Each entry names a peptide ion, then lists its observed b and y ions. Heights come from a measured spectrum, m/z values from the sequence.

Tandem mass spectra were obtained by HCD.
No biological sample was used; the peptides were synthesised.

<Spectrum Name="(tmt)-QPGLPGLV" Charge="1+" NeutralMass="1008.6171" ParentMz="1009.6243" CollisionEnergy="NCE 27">
<mz_values>358.2288 385.2445 455.2816 498.3286 512.3030 625.3871 652.4028 722.4398 779.4613 892.5453</mz_values>
<intensity_values>509 260 20 20 90 999 679 20 30 130</intensity_values>
<annotation>"b1" "y4" "b2" "y5" "b3" "b4" "y7" "b5" "b6" "b7"</annotation>
</Spectrum>

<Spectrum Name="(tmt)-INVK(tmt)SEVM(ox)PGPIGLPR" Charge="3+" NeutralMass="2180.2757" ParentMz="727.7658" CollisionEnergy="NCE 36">
<mz_values>175.1190 272.1717 326.7107 343.2543 385.2558 403.7478 442.2773 457.3154 477.2655 500.8314 555.3613 556.3656 565.3527 614.8869 652.4141 688.4046 709.4355 765.4417 806.4883 813.4659 813.9681 863.0002 870.5101 899.0209 913.6235 920.0216 953.5237 955.5629 1000.6555 1004.0893 1052.5922 1129.6981 1181.6348 1228.7666 1268.6667 1375.8020</mz_values>
<intensity_values>140 220 50 270 30 90 130 300 10 130 30 110 999 739 170 470 150 220 909 40 20 20 50 90 20 100 70 50 10 40 50 70 10 70 30 40</intensity_values>
<annotation>"y1" "y2" "y6(2+)" "b1" "y3" "y8(2+)" "y4" "b4(2+)" "y9(2+)" "b5(2+)" "y5" "b3" "b6(2+)" "b7(2+)" "y6" "b8(2+)" "y7" "b10(2+)" "y8" "y13(2+)" "b11(2+)" "y14(2+)" "b12(2+)" "b13(2+)" "b4" "y15(2+)" "y9" "b14(2+)" "b5" "b15(2+)" "y10" "b6" "y11" "b7" "y12" "b8"</annotation>
</Spectrum>

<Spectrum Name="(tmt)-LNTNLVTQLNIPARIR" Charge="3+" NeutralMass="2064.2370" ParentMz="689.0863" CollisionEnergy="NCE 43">
<mz_values>175.1190 288.2030 306.7007 343.2543 363.2427 420.2641 444.3041 457.2972 476.8062 515.3412 540.8354 558.3448 591.3593 612.3940 640.8935 672.3878 697.4355 725.4781 754.4570 785.4719 804.9808 839.5210 862.0023 884.5403 889.5280 946.0699 952.6050 985.5880 1080.6637 1113.6465 1181.7113</mz_values>
<intensity_values>340 80 160 190 40 70 20 250 30 30 30 240 60 320 30 999 20 50 20 579 10 100 30 170 20 10 50 70 30 30 50</intensity_values>
<annotation>"y1" "y2" "y5(2+)" "b1" "y6(2+)" "y7(2+)" "y3" "b2" "y8(2+)" "y4" "y9(2+)" "b3" "y10(2+)" "y5" "y11(2+)" "b4" "y12(2+)" "y6" "y13(2+)" "b5" "y14(2+)" "y7" "y15(2+)" "b6" "b14(2+)" "b15(2+)" "y8" "b7" "y9" "b8" "y10"</annotation>
</Spectrum>

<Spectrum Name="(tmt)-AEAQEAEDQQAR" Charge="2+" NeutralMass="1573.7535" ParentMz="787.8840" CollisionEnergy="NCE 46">
<mz_values>175.1190 246.1561 301.2073 374.2146 430.2499 501.2870 502.2732 617.3002 629.3456 746.3428 758.3882 817.3799 829.4253 946.4225 958.4679 1073.4949 1074.4811 1145.5182 1201.5535 1274.5608</mz_values>
<intensity_values>799 170 500 120 719 500 999 150 589 40 490 150 170 30 80 150 60 90 20 30</intensity_values>
<annotation>"y1" "y2" "b1" "y3" "b2" "b3" "y4" "y5" "b4" "y6" "b5" "y7" "b6" "y8" "b7" "b8" "y9" "y10" "b9" "y11"</annotation>
</Spectrum>

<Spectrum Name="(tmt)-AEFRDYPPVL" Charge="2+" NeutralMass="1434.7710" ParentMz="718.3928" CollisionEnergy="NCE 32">
<mz_values>132.1019 231.1703 301.2073 328.2231 424.7268 425.2758 430.2499 506.2585 554.7849 577.3184 588.3392 603.3113 652.8455 733.4194 848.4464 859.4672 1006.5356 1011.5097 1108.5625 1135.5782 1304.6836</mz_values>
<intensity_values>40 40 150 160 959 969 300 400 879 40 130 739 999 30 280 20 120 150 20 60 10</intensity_values>
<annotation>"y1" "y2" "b1" "y3" "b5(2+)" "y4" "b2" "b6(2+)" "b7(2+)" "b3" "y5" "b8(2+)" "b9(2+)" "b4" "b5" "y7" "y8" "b6" "b7" "y9" "b9"</annotation>
</Spectrum>

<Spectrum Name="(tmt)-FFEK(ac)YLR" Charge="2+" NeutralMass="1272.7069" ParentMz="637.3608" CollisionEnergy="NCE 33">
<mz_values>175.1190 288.2030 377.2386 412.2312 451.2664 493.7629 524.3070 621.3719 653.3496 750.4145 823.4551 897.4829 986.5185 1099.6025</mz_values>
<intensity_values>999 60 430 280 60 40 140 450 480 100 509 320 430 240</intensity_values>
<annotation>"y1" "y2" "b1" "b4(2+)" "y3" "b5(2+)" "b2" "y4" "b3" "y5" "b4" "y6" "b5" "b6"</annotation>
</Spectrum>

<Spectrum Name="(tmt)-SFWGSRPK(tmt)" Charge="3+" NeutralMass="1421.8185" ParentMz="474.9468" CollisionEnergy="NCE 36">
<mz_values>237.1679 315.2184 317.2022 358.7345 376.2757 387.2452 464.2707 473.3285 475.7559 480.2849 524.2823 553.8190 650.3500 707.3714 773.4831 794.4034 950.5046 959.5624</mz_values>
<intensity_values>210 20 120 20 619 20 210 999 270 70 50 90 140 180 40 130 20 20</intensity_values>
<annotation>"y2(2+)" "y3(2+)" "b1" "y4(2+)" "y1" "y5(2+)" "b2" "y2" "b6(2+)" "y6(2+)" "b7(2+)" "y7(2+)" "b3" "b4" "y5" "b5" "b6" "y6"</annotation>
</Spectrum>

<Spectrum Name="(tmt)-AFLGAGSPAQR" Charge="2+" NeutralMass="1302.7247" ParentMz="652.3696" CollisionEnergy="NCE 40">
<mz_values>175.1190 301.2073 303.1775 374.2146 448.2757 471.2674 558.2994 561.3598 615.3209 618.3813 686.3580 689.4184 743.3795 746.4398 833.4719 856.4636 1001.5618 1003.5320</mz_values>
<intensity_values>849 999 90 30 769 270 70 320 120 440 90 230 410 360 420 230 60 220</intensity_values>
<annotation>"y1" "b1" "y2" "y3" "b2" "y4" "y5" "b3" "y6" "b4" "y7" "b5" "y8" "b6" "b7" "y9" "b9" "y10"</annotation>
</Spectrum>

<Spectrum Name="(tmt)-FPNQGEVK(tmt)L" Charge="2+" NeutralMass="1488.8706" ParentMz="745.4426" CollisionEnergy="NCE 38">
<mz_values>377.2386 474.2914 489.3598 557.3269 588.3343 588.4282 679.8953 716.3929 717.4708 773.4144 774.4922 902.4570 1001.5254 1016.5938 1113.6465</mz_values>
<intensity_values>999 20 340 90 70 220 120 60 50 30 230 100 80 70 659</intensity_values>
<annotation>"b1" "b2" "y2" "y8(2+)" "b3" "y3" "b8(2+)" "b4" "y4" "b5" "y5" "b6" "b7" "y7" "y8"</annotation>
</Spectrum>

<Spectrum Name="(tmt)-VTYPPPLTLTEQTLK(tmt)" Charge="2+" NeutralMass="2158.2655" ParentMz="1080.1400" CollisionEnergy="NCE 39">
<mz_values>329.2386 376.2757 430.2863 489.3598 590.4075 593.3496 686.9161 690.4024 718.4661 735.4424 783.9689 847.5087 948.5563 997.5920 1061.6404 1162.6881 1275.7721 1372.8250 1469.8777 1566.9304</mz_values>
<intensity_values>529 340 999 150 140 619 20 90 130 190 80 80 100 20 50 50 10 70 80 80</intensity_values>
<annotation>"b1" "y1" "b2" "y2" "y3" "b3" "y10(2+)" "b4" "y4" "y11(2+)" "y12(2+)" "y5" "y6" "b7" "y7" "y8" "y9" "y10" "y11" "y12"</annotation>
</Spectrum>

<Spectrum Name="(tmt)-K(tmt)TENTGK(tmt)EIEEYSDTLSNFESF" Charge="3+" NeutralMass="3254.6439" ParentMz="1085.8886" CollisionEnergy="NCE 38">
<mz_values>166.0863 253.1183 294.2177 344.7415 382.1609 409.2628 466.2843 516.8081 529.2293 545.3188 587.4281 688.4758 723.9478 788.4691 817.5184 845.0111 909.5324 931.5613 974.0537 1032.6090 1055.5854 1089.6305 1099.1014 1156.6149 1207.1387 1263.6808 1364.2183</mz_values>
<intensity_values>595 489 64 64 21 170 128 43 21 21 340 64 319 765 128 404 574 128 765 43 319 64 149 999 276 85 85</intensity_values>
<annotation>"y1" "y2" "b1(2+)" "b2(2+)" "y3" "b3(2+)" "b4(2+)" "b5(2+)" "y4" "b6(2+)" "b1" "b2" "b7(2+)" "b8(2+)" "b3" "b9(2+)" "b10(2+)" "b4" "b11(2+)" "b5" "b12(2+)" "b6" "b13(2+)" "b14(2+)" "b15(2+)" "b16(2+)" "b18(2+)"</annotation>
</Spectrum>

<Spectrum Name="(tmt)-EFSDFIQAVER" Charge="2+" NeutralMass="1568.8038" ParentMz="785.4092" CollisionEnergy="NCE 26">
<mz_values>175.1190 359.2128 506.2812 708.3402 855.4086 862.4781 968.4927 1211.6055 1395.6993</mz_values>
<intensity_values>666 500 166 999 166 833 166 166 166</intensity_values>
<annotation>"y1" "b1" "b2" "b4" "b5" "y7" "b6" "y10" "b10"</annotation>
</Spectrum>

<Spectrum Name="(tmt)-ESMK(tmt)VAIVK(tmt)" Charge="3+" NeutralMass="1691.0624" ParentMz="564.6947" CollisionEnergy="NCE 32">
<mz_values>376.2757 467.7752 475.3441 517.3094 552.8280 588.4282 609.3701 658.9042 667.4357</mz_values>
<intensity_values>500 250 500 500 999 250 500 250 500</intensity_values>
<annotation>"y1" "b4(2+)" "y2" "b5(2+)" "b6(2+)" "y3" "b7(2+)" "b8(2+)" "y8(2+)"</annotation>
</Spectrum>

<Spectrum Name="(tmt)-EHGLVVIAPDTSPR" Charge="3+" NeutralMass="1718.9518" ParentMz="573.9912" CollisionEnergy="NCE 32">
<mz_values>248.6395 272.1717 277.1502 333.6923 336.6692 359.2128 372.1878 383.2265 432.7607 460.2514 489.3027 496.2717 524.8213 553.2932 573.3477 575.2784 666.3773 672.3311 743.3682 765.4457 856.4523 864.5141 955.5208 977.5981 1048.6353 1054.5891</mz_values>
<intensity_values>30 20 130 519 240 30 50 999 519 220 60 30 10 120 60 60 180 539 260 150 200 110 80 20 10 10</intensity_values>
<annotation>"b2(2+)" "y2" "b3(2+)" "b4(2+)" "y6(2+)" "b1" "y7(2+)" "b5(2+)" "b6(2+)" "y4" "b7(2+)" "b2" "b8(2+)" "b3" "b9(2+)" "y5" "b4" "y6" "y7" "b5" "y8" "b6" "y9" "b7" "b8" "y10"</annotation>
</Spectrum>